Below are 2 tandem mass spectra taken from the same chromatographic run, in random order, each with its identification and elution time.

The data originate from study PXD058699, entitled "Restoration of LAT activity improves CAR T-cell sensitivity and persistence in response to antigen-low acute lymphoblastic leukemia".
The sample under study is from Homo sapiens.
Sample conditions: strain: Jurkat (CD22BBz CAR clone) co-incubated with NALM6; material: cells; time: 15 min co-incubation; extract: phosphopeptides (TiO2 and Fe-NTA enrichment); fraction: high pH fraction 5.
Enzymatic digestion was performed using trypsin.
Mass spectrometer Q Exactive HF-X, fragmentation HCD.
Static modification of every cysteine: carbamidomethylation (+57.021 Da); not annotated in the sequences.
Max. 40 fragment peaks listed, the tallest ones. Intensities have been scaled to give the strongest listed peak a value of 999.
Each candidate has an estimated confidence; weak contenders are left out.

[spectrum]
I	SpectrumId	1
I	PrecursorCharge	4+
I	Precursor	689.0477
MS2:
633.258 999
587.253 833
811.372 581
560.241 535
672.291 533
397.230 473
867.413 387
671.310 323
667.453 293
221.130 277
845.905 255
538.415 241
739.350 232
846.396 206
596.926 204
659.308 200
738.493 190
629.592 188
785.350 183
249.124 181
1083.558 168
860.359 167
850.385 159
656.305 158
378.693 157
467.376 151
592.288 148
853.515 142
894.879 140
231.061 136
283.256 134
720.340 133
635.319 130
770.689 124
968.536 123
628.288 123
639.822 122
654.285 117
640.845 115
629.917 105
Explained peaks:
mz,ion
221.130,a2
249.124,b2
283.256,y2
467.376,y4
538.415,y5
629.592,y17+++
635.319,y12++
667.453,y6
738.493,y7
739.350,b6
850.385,b7-NH3
853.515,y8
867.413,b7
894.879,y17-H3PO4++
968.536,y9
1083.558,y10
Leading candidate: FTDK(+4.03)DQQPS(+79.97)GS(+79.97)EGEDDDAEAALK(+4.03)K(+4.03)
Confidence: very high, 99%
RT: 46.9 min

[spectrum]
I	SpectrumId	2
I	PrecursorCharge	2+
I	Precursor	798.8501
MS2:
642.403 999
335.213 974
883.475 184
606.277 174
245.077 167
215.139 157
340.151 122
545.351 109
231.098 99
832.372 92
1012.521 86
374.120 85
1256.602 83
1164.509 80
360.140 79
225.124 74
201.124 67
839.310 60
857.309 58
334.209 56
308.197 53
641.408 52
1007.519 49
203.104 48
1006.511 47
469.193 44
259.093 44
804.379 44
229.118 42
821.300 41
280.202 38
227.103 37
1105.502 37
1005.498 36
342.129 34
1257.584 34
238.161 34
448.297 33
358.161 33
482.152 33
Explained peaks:
mz,ion
201.124,int(LD-CO)
215.139,a2
225.124,b2-H2O
229.118,int(LD)
231.098,int(EE-CO)
238.161,y2
245.077,int(DE)
259.093,int(EE)
308.197,int(PPL)
335.213,y3
340.151,b3-H2O
358.161,b3
374.120,int(DEE)
448.297,y4
469.193,b4-H2O
545.351,y5
642.403,y6
857.309,b8-H3PO4
883.475,y9-H3PO4
1012.521,y10-H3PO4
1164.509,b11-H3PO4
Leading candidate: ELDEEGS(+79.97)DPPLPGR(+6.02)
Confidence: very high, 99%
RT: 61.7 min